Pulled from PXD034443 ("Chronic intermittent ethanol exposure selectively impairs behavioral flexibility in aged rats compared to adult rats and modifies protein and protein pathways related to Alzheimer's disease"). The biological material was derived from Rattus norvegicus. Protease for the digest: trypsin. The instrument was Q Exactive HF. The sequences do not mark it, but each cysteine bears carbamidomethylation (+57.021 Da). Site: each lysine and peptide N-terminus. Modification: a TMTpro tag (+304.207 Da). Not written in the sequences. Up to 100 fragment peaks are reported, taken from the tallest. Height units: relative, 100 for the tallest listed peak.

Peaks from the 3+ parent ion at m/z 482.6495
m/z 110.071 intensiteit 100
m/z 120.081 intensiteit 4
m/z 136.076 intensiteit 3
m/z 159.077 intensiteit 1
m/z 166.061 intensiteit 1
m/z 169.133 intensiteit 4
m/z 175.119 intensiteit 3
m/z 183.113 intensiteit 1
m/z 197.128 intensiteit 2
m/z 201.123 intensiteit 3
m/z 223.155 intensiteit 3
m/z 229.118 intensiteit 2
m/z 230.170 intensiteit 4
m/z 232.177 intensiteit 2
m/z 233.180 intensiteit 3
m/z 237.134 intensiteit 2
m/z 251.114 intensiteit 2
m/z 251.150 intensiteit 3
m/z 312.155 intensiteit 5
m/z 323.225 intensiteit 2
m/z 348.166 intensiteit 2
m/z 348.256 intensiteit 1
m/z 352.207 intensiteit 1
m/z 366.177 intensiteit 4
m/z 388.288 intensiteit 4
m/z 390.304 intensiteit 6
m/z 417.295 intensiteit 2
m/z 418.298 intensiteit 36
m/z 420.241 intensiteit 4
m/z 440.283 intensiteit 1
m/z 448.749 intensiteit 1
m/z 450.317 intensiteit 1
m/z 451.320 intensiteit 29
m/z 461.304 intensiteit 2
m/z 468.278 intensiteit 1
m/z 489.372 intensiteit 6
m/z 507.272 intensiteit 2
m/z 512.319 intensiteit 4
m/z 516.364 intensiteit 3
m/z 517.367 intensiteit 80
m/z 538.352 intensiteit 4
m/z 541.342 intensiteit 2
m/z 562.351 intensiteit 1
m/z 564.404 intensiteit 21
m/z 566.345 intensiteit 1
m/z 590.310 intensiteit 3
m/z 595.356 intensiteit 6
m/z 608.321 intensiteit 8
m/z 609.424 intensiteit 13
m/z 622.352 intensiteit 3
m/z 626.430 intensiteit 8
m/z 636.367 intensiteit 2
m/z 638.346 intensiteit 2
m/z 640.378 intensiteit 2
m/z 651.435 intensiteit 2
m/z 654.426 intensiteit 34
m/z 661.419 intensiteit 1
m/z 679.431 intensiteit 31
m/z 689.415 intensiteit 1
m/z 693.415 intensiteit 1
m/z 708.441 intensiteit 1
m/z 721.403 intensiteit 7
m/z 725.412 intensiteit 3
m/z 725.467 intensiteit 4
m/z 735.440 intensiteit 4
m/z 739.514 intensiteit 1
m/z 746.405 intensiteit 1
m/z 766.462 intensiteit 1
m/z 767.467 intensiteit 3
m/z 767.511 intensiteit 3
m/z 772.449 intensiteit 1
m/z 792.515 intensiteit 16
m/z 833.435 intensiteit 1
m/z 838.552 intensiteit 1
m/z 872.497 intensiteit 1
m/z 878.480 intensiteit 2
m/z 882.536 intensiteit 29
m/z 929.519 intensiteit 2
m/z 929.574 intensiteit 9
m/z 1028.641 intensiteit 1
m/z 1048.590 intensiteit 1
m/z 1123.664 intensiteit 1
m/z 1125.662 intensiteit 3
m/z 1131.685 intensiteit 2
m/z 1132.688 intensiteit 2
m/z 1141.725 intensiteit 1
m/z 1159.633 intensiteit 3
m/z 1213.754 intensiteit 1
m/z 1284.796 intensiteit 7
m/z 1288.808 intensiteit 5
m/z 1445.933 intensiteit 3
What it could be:
* LVHLDLK, 0.50
* IVHLDLK, 0.50
Neutral mass: 1444.927 Da
What each peak is, assuming the first: immonium H 110.071; LD-28 internal 201.123; HL-28 internal 223.155; LD internal 229.118; VH internal 237.134; HL internal 251.150; HLD internal 366.177; a1 390.304; b1 418.298; y1 451.320; a2 489.372; b2 517.367; y2 564.404; a3 626.430; b3 654.426; y3-18 661.419; y3 679.431; a4 739.514; b4 767.511; y4 792.515; b5 882.536; y5 929.574; y6 1028.641; parent 1445.933